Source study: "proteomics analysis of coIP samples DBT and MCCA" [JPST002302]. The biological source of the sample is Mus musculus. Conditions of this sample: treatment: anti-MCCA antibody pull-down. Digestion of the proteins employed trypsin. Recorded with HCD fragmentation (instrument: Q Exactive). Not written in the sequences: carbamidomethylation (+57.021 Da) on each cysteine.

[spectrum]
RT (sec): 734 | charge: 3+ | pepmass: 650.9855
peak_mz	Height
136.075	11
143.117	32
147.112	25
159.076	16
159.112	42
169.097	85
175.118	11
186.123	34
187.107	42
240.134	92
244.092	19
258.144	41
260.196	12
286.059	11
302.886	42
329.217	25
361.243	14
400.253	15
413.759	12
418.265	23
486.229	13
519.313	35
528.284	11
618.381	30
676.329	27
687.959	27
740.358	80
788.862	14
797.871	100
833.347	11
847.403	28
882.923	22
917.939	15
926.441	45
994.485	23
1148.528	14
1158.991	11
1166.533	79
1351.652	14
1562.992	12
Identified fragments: 147.112 = y1 +K, 260.196 = y2 +I, 361.243 = y3 +T, 418.265 = y4 +G, 519.313 = y5 +T, 618.381 = y6 +V, 994.485 = y9 +SCE, 1166.533 = y11 +GD, 1351.652 = y13 +GK, 676.329 = y13(2+), 740.358 = y15(2+) +GA, 797.871 = y16(2+) +N(deam), 847.403 = y17(2+) +V, 882.923 = y18(2+) +A, 926.441 = y19(2+) +S, 187.107 = b2 +VS, 258.144 = b3 +A, 400.253 = y4-H2O, 1148.528 = y11-H2O, 788.862 = y16-H2O(2+), 169.097 = b2-H2O, 240.134 = b3-H2O, 159.112 = a2, 159.076 = internal SA, 186.123 = internal GK, 244.092 = internal N(deam)GA
Candidate: VSAVN(deam)GAGKGDSCEVTGTIK (prob. 99%)
Molecular formula: C79H135N23O32S; Matched intensity: 80%; Bonds covered: 14 of 19; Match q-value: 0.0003; From protein: Titin (Ttn, A2ASS6); Order not shown by the fragments: G6-A7, G8-K9, G10-D11, S12-E14